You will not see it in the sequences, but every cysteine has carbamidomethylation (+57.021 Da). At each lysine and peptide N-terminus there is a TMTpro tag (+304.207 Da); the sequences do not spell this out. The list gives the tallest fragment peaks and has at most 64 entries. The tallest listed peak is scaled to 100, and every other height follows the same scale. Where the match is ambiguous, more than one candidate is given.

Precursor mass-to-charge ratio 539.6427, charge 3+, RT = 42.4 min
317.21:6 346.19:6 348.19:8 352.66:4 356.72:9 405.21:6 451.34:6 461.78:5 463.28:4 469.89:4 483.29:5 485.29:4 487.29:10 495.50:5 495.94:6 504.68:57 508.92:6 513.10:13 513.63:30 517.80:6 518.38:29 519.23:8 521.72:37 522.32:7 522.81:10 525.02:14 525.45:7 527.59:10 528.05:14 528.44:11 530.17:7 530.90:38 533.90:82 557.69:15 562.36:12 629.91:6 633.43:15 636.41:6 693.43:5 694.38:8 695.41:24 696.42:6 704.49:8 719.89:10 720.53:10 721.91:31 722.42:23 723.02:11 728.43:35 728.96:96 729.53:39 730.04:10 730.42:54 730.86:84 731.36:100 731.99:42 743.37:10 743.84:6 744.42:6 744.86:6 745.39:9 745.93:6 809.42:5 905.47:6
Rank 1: GTVAASNPIRGNR
Reliability: 99%
Mods: only the fixed ones
Formula: C61[13C]7H118N22[15N]2O21
Calculated mass: 1615.9079 Da
Error: -1.0 ppm
Explained intensity: 19%
Bonds covered: 7 of 12
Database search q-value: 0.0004
Source protein: Flagellar hook-length control protein FliK (KY5_7610, A0A291QM47)
Residues: 100-112
Taxon: Streptomyces formicae
Precursor neutral mass: 1615.906 Da
Residues the ladder does not order: G1-T2, S6-N7, P8-R10, G11-N12
Peaks accounted for:
y3: 346.19
y6^2+: 356.72
b2: 463.28
y4-NH3: 485.29
y10^2+: 528.44
precursor-H2O^3+: 533.90
b3: 562.36
b4: 633.43
b10^2+: 636.41
y6-NH3: 695.41
y6-NH3 isotope: 696.42
b5: 704.49
b12^2+: 721.91
b7: 905.47

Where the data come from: In terms of species, the sample is from Streptomyces formicae. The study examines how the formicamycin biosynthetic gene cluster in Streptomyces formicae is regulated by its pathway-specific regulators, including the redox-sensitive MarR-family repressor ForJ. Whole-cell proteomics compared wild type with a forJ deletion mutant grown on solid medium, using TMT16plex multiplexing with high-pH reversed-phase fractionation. The peptides result from digestion with trypsin. Run on Orbitrap Eclipse, fragmented with CID. Fragment m/z values are accurate only to about 0.5.